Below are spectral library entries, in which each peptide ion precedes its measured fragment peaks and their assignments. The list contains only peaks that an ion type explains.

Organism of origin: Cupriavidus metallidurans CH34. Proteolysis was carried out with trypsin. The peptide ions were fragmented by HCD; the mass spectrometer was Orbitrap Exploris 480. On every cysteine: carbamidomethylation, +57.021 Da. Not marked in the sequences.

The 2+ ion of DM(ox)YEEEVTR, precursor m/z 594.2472
-----
136.076 (20%) = imm. Y
175.119 (39%) = y1
199.072 (37%) = b2-CH4SO
263.069 (76%) = b2
276.167 (16%) = y2
375.232 (20%) = y3
504.278 (18%) = y4
633.322 (45%) = y5
744.347 (14%) = y6-H2O
762.361 (65%) = y6
925.421 (100%) = y7
-----
Assignment confidence: 99%

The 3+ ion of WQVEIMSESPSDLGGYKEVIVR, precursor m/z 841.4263
-----
175.119 (51%) = y1
200.139 (14%) = int QV-CO
201.124 (16%) = int VE-CO
215.139 (17%) = int EI-CO
219.080 (14%) = int MS
228.135 (12%) = int QV
229.117 (37%) = int VE
243.134 (11%) = int EI
298.118 (70%) = b2-NH3
300.118 (15%) = int PSD
315.144 (100%) = b2
342.201 (18%) = int VEI
387.272 (14%) = y3
414.214 (23%) = b3
486.343 (12%) = y4
543.256 (16%) = b4
567.337 (15%) = y10++
615.383 (22%) = y5
716.892 (53%) = y13++
717.393 (54%) = y13++ isotope
743.484 (17%) = y6
760.415 (44%) = y14++
868.448 (24%) = y16++
933.964 (30%) = y17++
963.563 (15%) = y8
990.502 (14%) = y18++
1020.590 (63%) = y9
1104.564 (12%) = y20++
1133.681 (38%) = y10
1248.679 (14%) = y11
1335.719 (16%) = y12
1432.773 (90%) = y13
1519.822 (33%) = y14
1648.845 (10%) = y15
1649.849 (14%) = y15 isotope
1735.884 (19%) = y16
-----
Assignment confidence: 99%

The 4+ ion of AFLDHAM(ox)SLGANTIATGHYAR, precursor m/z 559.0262
-----
173.128 (11%) = int SL-CO
175.119 (22%) = y1
183.113 (6%) = int SL-H2O
186.087 (30%) = int AN
187.144 (13%) = int TI-CO
191.118 (76%) = a2
197.129 (8%) = int TI-H2O
198.087 (10%) = int NT-H2O
201.123 (10%) = int SL
215.140 (7%) = int TI
216.098 (11%) = int NT
219.113 (20%) = b2
273.642 (8%) = y4++
324.130 (5%) = int DHA
344.158 (6%) = int GANT
352.677 (7%) = y6++
366.179 (8%) = int LDH
388.196 (15%) = y7++
409.219 (13%) = y3
444.735 (6%) = y8++
603.299 (29%) = y5
616.315 (6%) = y12++
704.346 (42%) = y6
757.371 (10%) = y7-H2O
775.385 (100%) = y7
802.358 (7%) = b7
888.469 (23%) = y8
989.508 (10%) = y9
1103.557 (6%) = y10
-----
Assignment confidence: 99%